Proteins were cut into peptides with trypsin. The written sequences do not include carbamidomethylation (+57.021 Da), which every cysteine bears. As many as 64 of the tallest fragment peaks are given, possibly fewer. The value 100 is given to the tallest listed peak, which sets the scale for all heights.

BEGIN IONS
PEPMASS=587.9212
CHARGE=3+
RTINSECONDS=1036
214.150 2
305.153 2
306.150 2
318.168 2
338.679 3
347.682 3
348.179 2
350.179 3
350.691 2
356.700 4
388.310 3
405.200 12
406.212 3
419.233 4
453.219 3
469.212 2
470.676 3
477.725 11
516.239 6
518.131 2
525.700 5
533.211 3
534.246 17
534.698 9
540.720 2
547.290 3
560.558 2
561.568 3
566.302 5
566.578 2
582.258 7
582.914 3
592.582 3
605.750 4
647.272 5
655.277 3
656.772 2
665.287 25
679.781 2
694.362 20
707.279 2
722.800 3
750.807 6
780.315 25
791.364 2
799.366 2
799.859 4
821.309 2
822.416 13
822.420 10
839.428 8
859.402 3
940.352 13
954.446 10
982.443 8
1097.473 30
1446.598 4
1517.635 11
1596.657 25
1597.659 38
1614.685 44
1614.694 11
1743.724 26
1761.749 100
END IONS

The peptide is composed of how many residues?
Residue count: 15.

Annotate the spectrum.
405.200 -> y4; 534.246 -> y5; 665.287 -> y6; 780.315 -> y7; 940.352 -> y8; 470.676 -> y8 2+; 534.698 -> y9 2+; 655.277 -> y11 2+; 1446.598 -> y12; 1517.635 -> y13; 1614.694 -> y14; 453.219 -> b4; 566.302 -> b5; 694.362 -> b6; 347.682 -> b6 2+; 822.420 -> b7; 982.443 -> b8; 1097.473 -> b9; 722.800 -> b12 2+; 516.239 -> y5-H2O; 647.272 -> y6-H2O; 525.700 -> y9-H2O 2+; 750.807 -> y13-NH3 2+; 1596.657 -> y14-H2O; 338.679 -> b6-H2O 2+; 540.720 -> b9-NH3 2+; 605.750 -> b10-H2O 2+; 1597.659 -> b14-H2O; 582.258 -> parent-NH3 3+; 1761.749 -> parent; 547.290 -> int PAHLQ

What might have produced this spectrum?
FPAHLQQCDMESNGK
ID confidence: 0.99
Next best: none close

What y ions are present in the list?
y4, y5, y6, y7, y8, y9, y11, y12, y13 and y14.